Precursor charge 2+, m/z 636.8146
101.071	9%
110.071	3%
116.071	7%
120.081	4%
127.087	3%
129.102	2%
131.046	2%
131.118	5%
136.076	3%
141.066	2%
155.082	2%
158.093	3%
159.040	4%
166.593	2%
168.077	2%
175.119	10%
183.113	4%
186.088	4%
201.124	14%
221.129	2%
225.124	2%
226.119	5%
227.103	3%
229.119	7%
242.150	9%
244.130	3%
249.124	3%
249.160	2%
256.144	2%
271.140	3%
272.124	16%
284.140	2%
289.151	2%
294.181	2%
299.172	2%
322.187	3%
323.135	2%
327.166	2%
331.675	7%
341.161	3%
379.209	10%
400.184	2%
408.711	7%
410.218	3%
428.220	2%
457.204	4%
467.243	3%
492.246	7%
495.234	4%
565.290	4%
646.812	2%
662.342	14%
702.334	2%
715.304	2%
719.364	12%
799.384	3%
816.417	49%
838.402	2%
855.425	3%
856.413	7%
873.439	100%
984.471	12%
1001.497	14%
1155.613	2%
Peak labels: y1 +R at 175.119, y2 +F at 322.187, y3 +G at 379.209, y4 +W at 565.290, y5 +P at 662.342, y5 2+ at 331.675, y6 +G at 719.364, y7 +P at 816.417, y7 2+ at 408.711, y8 +G at 873.439, y9 +Q at 1001.497, b1 +[Carbamyl]-D at 159.040, b2 +L at 272.124, b3 +Q at 400.184, b4 +G at 457.204, y1-NH3 at 158.093, y6-NH3 at 702.334, y7-NH3 at 799.384, y8-NH3 at 856.413, y9-NH3 at 984.471, a1 at 131.046, a2 at 244.130, int GP-CO at 127.087, int GP at 155.082, int QG at 186.088, int LQ at 242.150, int PW-CO at 256.144, int PW at 284.140, int LQG at 299.172, int GPW at 341.161, int PGPWG at 495.234, immonium Q at 101.071, immonium F at 120.081
Best candidate: [Carbamyl]-DLQGPGPWGFR, probability 99%
Modified residues: carbamylation on the N-terminus
Mass error: +7.8 ppm
Matched intensity: 76%
Cleavages seen: 10 of 10
Protein: PDZ and LIM domain protein 1 (PDLIM1, O00151)
Position in protein: 7-17

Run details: Sample source (organism): Homo sapiens. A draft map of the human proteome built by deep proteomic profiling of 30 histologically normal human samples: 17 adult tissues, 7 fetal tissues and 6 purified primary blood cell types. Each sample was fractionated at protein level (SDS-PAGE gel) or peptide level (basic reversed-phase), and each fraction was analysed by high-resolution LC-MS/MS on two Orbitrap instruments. Fragmentation = HCD.